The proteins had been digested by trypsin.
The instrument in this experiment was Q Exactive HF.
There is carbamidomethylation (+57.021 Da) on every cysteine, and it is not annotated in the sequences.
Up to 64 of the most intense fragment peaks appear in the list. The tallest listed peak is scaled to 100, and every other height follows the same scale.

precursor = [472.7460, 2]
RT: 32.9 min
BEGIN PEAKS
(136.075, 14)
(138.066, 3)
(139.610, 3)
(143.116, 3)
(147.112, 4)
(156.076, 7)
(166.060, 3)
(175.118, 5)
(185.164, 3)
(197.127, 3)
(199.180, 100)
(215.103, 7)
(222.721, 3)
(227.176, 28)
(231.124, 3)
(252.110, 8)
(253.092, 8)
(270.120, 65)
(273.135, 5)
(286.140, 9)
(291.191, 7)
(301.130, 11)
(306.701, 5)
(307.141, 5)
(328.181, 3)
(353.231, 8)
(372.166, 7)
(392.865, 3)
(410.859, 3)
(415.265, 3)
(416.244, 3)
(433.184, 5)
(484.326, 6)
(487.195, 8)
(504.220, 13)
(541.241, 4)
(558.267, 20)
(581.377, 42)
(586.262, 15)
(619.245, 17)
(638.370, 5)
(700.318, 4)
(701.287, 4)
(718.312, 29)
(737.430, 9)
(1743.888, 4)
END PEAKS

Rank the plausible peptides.
LIVDAYHN
Estimated probability: 0.99

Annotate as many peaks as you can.
136.075	Imm-Y
199.180	a2
215.103	internal VD
227.176	b2
252.110	y2-H2O
253.092	y2-NH3
270.120	y2
273.135	internal YH-CO
286.140	internal VDA
301.130	internal YH
372.166	internal AYH
433.184	y3
487.195	y4-NH3
504.220	y4
619.245	y5
701.287	y6-NH3
718.312	y6